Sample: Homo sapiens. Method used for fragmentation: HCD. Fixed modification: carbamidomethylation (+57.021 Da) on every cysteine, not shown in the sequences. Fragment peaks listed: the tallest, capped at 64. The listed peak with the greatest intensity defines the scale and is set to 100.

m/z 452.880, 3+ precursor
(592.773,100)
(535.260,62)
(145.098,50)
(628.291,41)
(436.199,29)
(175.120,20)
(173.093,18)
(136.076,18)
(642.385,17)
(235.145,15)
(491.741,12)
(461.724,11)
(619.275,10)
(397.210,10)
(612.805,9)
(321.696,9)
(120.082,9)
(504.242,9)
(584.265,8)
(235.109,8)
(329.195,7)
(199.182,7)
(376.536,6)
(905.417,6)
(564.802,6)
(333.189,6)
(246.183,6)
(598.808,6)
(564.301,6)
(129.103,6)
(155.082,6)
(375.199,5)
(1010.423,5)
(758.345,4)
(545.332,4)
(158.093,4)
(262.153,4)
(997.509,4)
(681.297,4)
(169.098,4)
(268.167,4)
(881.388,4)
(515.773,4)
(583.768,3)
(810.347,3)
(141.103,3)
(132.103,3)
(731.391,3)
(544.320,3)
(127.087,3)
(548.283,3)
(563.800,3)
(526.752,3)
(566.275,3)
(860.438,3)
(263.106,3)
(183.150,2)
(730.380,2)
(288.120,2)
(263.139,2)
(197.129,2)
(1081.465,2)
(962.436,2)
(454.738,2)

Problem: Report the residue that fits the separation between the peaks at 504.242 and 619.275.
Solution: Gap of 115.033 observed, consistent with residue mass 115.027 for aspartate (D).

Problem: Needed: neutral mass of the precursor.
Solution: Take the m/z, subtract 1.00728, multiply what remains by 3, and you get 1355.618 Da.

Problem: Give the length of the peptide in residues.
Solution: A total of 11 residues.

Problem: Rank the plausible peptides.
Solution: TADFFRDEAER
Certainty: near certain

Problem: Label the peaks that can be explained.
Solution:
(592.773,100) [y9++]
(535.260,62) [y8++]
(145.098,50) [a2]
(628.291,41) [y10++]
(436.199,29) [none]
(175.120,20) [y1]
(173.093,18) [b2]
(136.076,18) [none]
(642.385,17) [none]
(235.145,15) [none]
(491.741,12) [none]
(461.724,11) [y7++]
(619.275,10) [y5]
(397.210,10) [none]
(612.805,9) [none]
(321.696,9) [none]
(120.082,9) [immonium F]
(504.242,9) [y4]
(584.265,8) [y9-NH3++]
(235.109,8) [internal DF-CO]
(329.195,7) [none]
(199.182,7) [none]
(376.536,6) [none]
(905.417,6) [y7-NH3]
(564.802,6) [none]
(333.189,6) [none]
(246.183,6) [none]
(598.808,6) [none]
(564.301,6) [none]
(129.103,6) [none]
(155.082,6) [b2-H2O]
(375.199,5) [y3]
(1010.423,5) [none]
(758.345,4) [y6-NH3]
(545.332,4) [none]
(158.093,4) [y1-NH3]
(262.153,4) [none]
(997.509,4) [none]
(681.297,4) [none]
(169.098,4) [none]
(268.167,4) [none]
(881.388,4) [none]
(515.773,4) [none]
(583.768,3) [y9-H2O++]
(810.347,3) [none]
(141.103,3) [none]
(132.103,3) [none]
(731.391,3) [none]
(544.320,3) [none]
(127.087,3) [none]
(548.283,3) [none]
(563.800,3) [none]
(526.752,3) [none]
(566.275,3) [internal DFFR]
(860.438,3) [none]
(263.106,3) [internal DF]
(183.150,2) [none]
(730.380,2) [none]
(288.120,2) [b3]
(263.139,2) [none]
(197.129,2) [none]
(1081.465,2) [none]
(962.436,2) [none]
(454.738,2) [none]

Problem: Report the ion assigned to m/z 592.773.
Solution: Identity of m/z 592.773: y9++ - the last 9 residues (DFFRDEAER), charge 2+.